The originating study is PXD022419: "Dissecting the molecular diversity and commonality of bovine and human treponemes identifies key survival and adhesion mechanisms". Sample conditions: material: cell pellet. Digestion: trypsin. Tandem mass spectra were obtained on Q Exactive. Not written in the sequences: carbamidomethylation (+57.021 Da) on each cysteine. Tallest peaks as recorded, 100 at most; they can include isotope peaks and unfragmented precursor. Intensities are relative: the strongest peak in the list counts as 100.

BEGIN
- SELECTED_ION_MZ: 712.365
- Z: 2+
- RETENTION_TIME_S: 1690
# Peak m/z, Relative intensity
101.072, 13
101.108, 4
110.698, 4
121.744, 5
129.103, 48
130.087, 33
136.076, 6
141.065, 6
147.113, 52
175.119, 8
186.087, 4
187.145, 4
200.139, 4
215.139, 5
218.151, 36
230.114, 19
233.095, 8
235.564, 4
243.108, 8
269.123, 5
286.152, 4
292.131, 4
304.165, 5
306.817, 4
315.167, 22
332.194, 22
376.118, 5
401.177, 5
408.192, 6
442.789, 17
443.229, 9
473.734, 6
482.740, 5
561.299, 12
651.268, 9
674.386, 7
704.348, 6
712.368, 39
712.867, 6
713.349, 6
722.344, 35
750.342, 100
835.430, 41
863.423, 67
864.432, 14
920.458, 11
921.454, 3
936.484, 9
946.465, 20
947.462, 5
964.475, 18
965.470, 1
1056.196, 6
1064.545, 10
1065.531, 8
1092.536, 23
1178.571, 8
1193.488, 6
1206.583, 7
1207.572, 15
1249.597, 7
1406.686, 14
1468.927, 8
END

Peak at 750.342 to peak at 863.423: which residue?
They sit 113.081 apart, and that matches leucine or isoleucine (L/I) (residue mass 113.084).

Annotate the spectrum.
y1 +K (147.113); y2 +A (218.151); y3 +N (332.194); y5 +TQ (561.299); y6 +I (674.386); b2 +ER (286.152); b3 +D (401.177); b5 +YS (651.268); b6 +V (750.342); b7 +I (863.423); b8 +T (964.475); b8^2+ (482.740); b9 +Q (1092.536); b10 +N (1206.583); y1-H2O (129.103); y1-NH3 (130.087); y2-H2O (200.139); y3-NH3 (315.167); y4-NH3 (443.229); b2-NH3 (269.123); b8-H2O (946.465); b8-H2O^2+ (473.734); a6 (722.344); a7 (835.430); a8 (936.484); a9 (1064.545); precursor^2+ (712.368); internal-NA (186.087); internal-IT-CO (187.145); internal-IT (215.139); internal-TQ (230.114); internal-QN (243.108); imm(Q) (101.072); imm(K) (101.108); imm(Y) (136.076); precursor^2+ M+1 (712.867); b7 M+1 (864.432); b8-H2O M+1 (947.462); b8 M+1 (965.470)

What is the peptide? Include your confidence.
ERDYSVITQNAK
Probability: 99%

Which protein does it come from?
ribose-phosphate diphosphokinase (prs, A0A0B7GTB7, Treponema phagedenis), residues 270 to 281.

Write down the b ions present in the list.
b2, b3, b5, b6, b7, b8, b9 and b10.

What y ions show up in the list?
y1, y2, y3, y5 and y6.

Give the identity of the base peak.
Ion b6 is the peak at m/z 750.342: the first 6 residues (ERDYSV), charge 1+.